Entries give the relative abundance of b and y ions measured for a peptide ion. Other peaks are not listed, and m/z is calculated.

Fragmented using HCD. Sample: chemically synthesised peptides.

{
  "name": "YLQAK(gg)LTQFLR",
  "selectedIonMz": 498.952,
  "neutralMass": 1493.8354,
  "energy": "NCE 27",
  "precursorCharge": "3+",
  "mz": [175.119,218.139,277.155,282.169,288.203,332.692,359.698,389.235,405.213,416.240,435.271,466.764,476.250,510.303,545.822,563.330,609.851,664.378,666.393,718.388,777.462,831.472,932.520,1019.600,1090.637],
  "intensity": [18,4,46,3,17,10,4,5,18,2,61,4,10,30,39,77,27,100,34,14,51,11,2,8,8],
  "annotation": ["y1","y3^2+","b2","y4^2+","y2","y5^2+","b5^2+","y6^2+","b3","b6^2+","y3","b7^2+","b4","y7^2+","y8^2+","y4","y9^2+","y5","y10^2+","b5","y6","b6","b7","y7","y8"]
}

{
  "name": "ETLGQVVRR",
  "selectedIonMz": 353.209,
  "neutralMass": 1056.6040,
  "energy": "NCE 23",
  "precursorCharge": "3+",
  "mz": [175.119,265.182,329.211,357.722,414.264,464.788],
  "intensity": [1,4,4,100,44,5],
  "annotation": ["y1","y4^2+","y5^2+","y6^2+","y7^2+","y8^2+"]
}

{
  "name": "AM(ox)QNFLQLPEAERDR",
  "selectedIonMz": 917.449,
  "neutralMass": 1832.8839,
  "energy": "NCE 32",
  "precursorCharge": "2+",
  "mz": [175.119,646.327,744.384,808.413,872.422],
  "intensity": [100,33,33,33,100],
  "annotation": ["y1","y5","y12^2+","y13^2+","y7"]
}

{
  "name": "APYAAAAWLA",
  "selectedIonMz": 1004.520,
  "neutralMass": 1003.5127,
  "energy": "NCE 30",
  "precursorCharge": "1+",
  "mz": [169.097,332.160,403.198,474.235,545.272,616.309,802.388,915.472],
  "intensity": [8,69,78,78,100,67,21,9],
  "annotation": ["b2","b3","b4","b5","b6","b7","b8","b9"]
}

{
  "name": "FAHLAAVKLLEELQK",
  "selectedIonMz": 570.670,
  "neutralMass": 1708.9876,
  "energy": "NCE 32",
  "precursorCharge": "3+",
  "mz": [147.113,219.113,275.171,356.172,380.216,388.255,419.750,436.758,469.256,476.292,500.806,517.298,532.834,540.293,550.340,585.858,611.330,621.377,646.341,661.877,677.919,710.398,718.419,746.448,759.425,781.967,838.493,872.509,951.577,1000.604,1099.672,1170.709,1241.746],
  "intensity": [31,10,16,66,3,17,5,3,23,23,21,25,7,24,4,9,64,43,70,12,48,67,9,38,100,11,10,73,4,18,4,4,7],
  "annotation": ["y1","b2","y2","b3","y6^2+","y3","b8^2+","y7^2+","b4","b9^2+","y8^2+","y4","b10^2+","b5","y9^2+","y10^2+","b6","y11^2+","y5","b12^2+","y12^2+","b7","b13^2+","y13^2+","y6","y14^2+","b8","y7","b9","y8","y9","y10","y11"]
}

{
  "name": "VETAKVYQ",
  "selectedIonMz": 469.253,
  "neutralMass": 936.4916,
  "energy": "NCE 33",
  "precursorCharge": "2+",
  "mz": [147.076,229.118,310.140,529.298,537.303,608.340,628.366,709.388,791.430,838.430],
  "intensity": [58,91,35,38,32,34,13,100,6,30],
  "annotation": ["y1","b2","y2","b5","y4","y5","b6","y6","b7","y7"]
}

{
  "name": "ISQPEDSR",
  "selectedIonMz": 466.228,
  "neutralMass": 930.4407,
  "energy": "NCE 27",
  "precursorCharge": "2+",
  "mz": [201.123,262.151,302.140,329.182,366.170,377.178,409.686,506.221,603.273,731.332,818.364],
  "intensity": [7,16,7,3,3,4,2,4,100,10,24],
  "annotation": ["b2","y2","y5^2+","b3","y6^2+","y3","y7^2+","y4","y5","y6","y7"]
}

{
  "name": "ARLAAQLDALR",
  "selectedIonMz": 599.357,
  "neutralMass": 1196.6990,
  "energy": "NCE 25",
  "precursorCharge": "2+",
  "mz": [175.119,228.146,341.230,359.240,420.240,455.759,474.267,715.410,786.447,839.473,857.484,910.510,970.568,1023.595],
  "intensity": [34,15,4,85,5,6,4,4,5,100,10,9,26,26],
  "annotation": ["y1","b2","b3","y3","b8^2+","b9^2+","y4","y6","y7","b8","y8","b9","y9","b10"]
}

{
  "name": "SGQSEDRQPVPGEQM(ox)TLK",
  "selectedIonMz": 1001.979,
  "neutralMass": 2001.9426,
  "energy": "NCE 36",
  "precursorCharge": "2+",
  "mz": [147.113,260.197,273.119,361.245,508.280,542.755,636.339,684.313,700.372,757.885,760.322,822.403,888.381,919.455,985.433,1084.502,1115.577,1181.555,1238.576,1367.619,1495.677],
  "intensity": [12,10,2,10,3,2,3,1,4,1,14,3,16,21,5,100,2,2,4,13,6],
  "annotation": ["y1","y2","b3","y3","y4","b10^2+","y5","b13^2+","y12^2+","y13^2+","b7","y7","b8","y8","b9","b10","y10","b11","b12","b13","b14"]
}

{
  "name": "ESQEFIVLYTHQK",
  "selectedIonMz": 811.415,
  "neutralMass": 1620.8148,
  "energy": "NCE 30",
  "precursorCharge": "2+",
  "mz": [147.113,217.082,275.171,345.140,412.230,474.183,513.278,574.827,621.251,676.341,703.377,734.336,746.893,789.425,833.404,888.494,946.488,1001.578,1148.646,1277.689],
  "intensity": [3,4,16,21,37,23,41,2,17,55,2,11,2,72,6,100,2,58,41,17],
  "annotation": ["y1","b2","y2","b3","y3","b4","y4","y9^2+","b5","y5","y11^2+","b6","y12^2+","y6","b7","y7","b8","y8","y9","y10"]
}

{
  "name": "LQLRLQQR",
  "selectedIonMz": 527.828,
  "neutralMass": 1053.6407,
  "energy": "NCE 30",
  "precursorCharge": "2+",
  "mz": [175.119,242.150,303.178,355.234,407.256,431.236,511.335,544.320,624.419,752.478,880.536],
  "intensity": [95,100,24,6,9,18,24,53,8,39,58],
  "annotation": ["y1","b2","y2","b3","y6^2+","y3","b4","y4","b5","b6","b7"]
}

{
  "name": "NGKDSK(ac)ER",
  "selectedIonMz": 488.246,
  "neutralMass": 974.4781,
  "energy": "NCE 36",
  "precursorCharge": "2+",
  "mz": [172.072,175.119,304.162,402.714,415.194,431.225,474.267,561.299,676.326,804.421,861.442],
  "intensity": [3,12,5,12,3,18,7,49,100,9,9],
  "annotation": ["b2","y1","y2","y6^2+","b4","y7^2+","y3","y4","y5","y6","y7"]
}